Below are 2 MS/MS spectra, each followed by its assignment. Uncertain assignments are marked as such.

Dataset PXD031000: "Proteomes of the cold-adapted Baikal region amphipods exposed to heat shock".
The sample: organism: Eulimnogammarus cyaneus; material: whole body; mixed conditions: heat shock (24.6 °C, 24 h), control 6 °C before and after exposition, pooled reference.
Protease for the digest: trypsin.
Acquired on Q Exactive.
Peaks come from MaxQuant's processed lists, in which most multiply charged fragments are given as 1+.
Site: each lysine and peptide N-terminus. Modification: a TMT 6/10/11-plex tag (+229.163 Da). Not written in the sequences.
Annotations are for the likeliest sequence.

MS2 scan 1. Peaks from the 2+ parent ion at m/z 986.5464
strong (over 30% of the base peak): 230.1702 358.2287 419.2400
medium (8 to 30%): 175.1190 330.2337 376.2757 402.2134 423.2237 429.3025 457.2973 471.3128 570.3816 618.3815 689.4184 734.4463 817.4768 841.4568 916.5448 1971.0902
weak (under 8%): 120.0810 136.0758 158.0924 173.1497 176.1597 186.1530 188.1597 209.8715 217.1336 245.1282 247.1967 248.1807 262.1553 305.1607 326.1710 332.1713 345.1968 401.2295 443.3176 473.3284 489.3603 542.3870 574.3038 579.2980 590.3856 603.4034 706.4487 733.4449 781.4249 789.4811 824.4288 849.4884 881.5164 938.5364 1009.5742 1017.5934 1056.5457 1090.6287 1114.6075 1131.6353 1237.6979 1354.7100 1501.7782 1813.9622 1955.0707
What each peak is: 419.24 -> y3+; 358.23 -> b1+; 230.17 -> intact tag; 175.12 -> y1+; 330.23 -> a1+; 471.31 -> b2+; 817.48 -> b5+; 618.38 -> b3+; 423.22 -> internal PPID; 689.42 -> b4+; 402.21 -> y3-NH3+; 916.54 -> b6+; 841.46 -> y7+; 120.08 -> immonium F; 443.32 -> a2+; 1131.64 -> b8+; 305.16 -> y2-NH3+; 217.13 -> internal PF-CO; 401.23 -> y3-H2O+; 1017.59 -> b7+; 590.39 -> a3+; 158.09 -> y1-NH3+; 824.43 -> y7-NH3+; 789.48 -> a5+; 245.13 -> internal PF; 1056.55 -> y9+; 1501.78 -> y13+; 326.17 -> internal PID; 1354.71 -> y12+; 1114.61 -> b8-NH3+
Possible identities:
1. QLFAQVTNPPIDPFR, probability 0.99

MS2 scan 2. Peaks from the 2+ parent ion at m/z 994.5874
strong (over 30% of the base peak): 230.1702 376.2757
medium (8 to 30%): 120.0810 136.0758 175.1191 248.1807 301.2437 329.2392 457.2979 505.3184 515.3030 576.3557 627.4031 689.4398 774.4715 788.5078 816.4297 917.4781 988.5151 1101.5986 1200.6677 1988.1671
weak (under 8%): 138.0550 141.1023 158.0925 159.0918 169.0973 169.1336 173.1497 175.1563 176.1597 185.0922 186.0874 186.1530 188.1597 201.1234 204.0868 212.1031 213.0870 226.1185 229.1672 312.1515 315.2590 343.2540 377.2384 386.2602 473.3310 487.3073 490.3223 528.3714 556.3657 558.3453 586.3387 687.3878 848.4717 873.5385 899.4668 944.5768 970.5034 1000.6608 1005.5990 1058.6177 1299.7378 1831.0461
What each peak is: 230.17 -> intact tag; 376.28 -> y1+; 988.52 -> b8+; 515.30 -> b3+; 1988.17 -> p+; 1101.60 -> b9+; 329.24 -> b1+; 505.32 -> y2+; 301.24 -> a1+; 917.48 -> b7+; 816.43 -> b6+; 487.31 -> a3+; 586.34 -> b4+; 899.47 -> b7-H2O+; 970.50 -> b8-H2O+; 386.26 -> b2+; 687.39 -> b5+; 1000.66 -> y7+; 558.35 -> a4+
Possible identities:
1. VGEATETALIVLGEK, probability 0.65
2. VGEATETALVILGEK, probability 0.35
The order of two neighbouring residues is in doubt.